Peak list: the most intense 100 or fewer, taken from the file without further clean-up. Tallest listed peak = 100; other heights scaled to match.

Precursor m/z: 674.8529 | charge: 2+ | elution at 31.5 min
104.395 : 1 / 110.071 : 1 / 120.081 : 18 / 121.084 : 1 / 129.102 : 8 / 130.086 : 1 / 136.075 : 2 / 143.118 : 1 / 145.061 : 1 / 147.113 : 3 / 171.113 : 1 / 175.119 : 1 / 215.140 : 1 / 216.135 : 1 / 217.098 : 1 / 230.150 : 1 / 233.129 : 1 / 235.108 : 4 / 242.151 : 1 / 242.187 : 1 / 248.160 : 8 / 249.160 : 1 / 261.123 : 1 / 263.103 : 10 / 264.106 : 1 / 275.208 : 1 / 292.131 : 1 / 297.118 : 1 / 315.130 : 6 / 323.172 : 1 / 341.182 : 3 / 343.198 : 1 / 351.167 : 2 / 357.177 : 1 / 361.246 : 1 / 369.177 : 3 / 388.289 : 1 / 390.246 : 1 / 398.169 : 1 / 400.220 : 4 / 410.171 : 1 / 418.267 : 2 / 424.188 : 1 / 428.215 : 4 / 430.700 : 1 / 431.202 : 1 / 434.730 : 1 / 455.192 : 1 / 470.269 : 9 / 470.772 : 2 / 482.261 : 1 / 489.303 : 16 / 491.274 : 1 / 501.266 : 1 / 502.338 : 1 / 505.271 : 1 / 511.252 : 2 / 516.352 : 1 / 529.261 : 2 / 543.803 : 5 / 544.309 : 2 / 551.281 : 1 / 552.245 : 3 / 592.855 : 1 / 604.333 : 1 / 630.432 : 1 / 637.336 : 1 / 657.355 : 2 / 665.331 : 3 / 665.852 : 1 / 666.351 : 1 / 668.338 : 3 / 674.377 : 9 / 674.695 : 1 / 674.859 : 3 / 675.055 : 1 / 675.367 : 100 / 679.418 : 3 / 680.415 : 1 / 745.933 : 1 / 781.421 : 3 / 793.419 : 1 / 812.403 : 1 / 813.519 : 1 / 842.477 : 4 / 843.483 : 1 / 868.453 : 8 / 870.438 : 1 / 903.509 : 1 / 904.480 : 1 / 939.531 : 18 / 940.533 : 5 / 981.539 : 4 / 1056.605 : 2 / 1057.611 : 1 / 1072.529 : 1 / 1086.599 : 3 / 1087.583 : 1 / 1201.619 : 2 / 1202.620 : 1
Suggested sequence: FDFPYYQLKK (99%)
Chemical formula: C68H93N13O16
Mass error: +3.6 ppm
Bonds covered: 9 of 9
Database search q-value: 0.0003
Protein match: Long-chain-fatty-acid--CoA ligase (Celly_2547, F0RIM0)
Precursor neutral mass: 1347.691 Da
Termini: one end was not made by the enzyme
Assigned peaks:
- imm(F), 120.08
- imm(F) isotope, 121.08
- y1-H2O, 129.10
- y1-NH3, 130.09
- imm(Y), 136.08
- y1, 147.11
- a2, 235.11
- b2, 263.10
- b2 isotope, 264.11
- y2, 275.21
- y3, 388.29
- b3, 410.17
- int(PYY), 424.19
- int(YYQ), 455.19
- y7++, 470.27
- y7++ isotope, 470.77
- y4, 516.35
- y8++, 543.80
- y8++ isotope, 544.31
- int(PYYQ), 552.25
- int(PYYQL), 665.33
- y5, 679.42
- y5 isotope, 680.42
- int(PYYQLK), 793.42
- y6, 842.48
- y6 isotope, 843.48
- y7, 939.53
- y7 isotope, 940.53
- y8, 1086.60
- y9, 1201.62
- y9 isotope, 1202.62

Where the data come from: The study covers Cellulophaga lytica and Pseudosulfitobacter pseudonitzschiae. Sample conditions: material: cells from agar colonies; medium: RMAR agar (1.2% agar). Proteins were cut into peptides with trypsin. Instrument: Orbitrap Exploris 480 (fragmentation by HCD).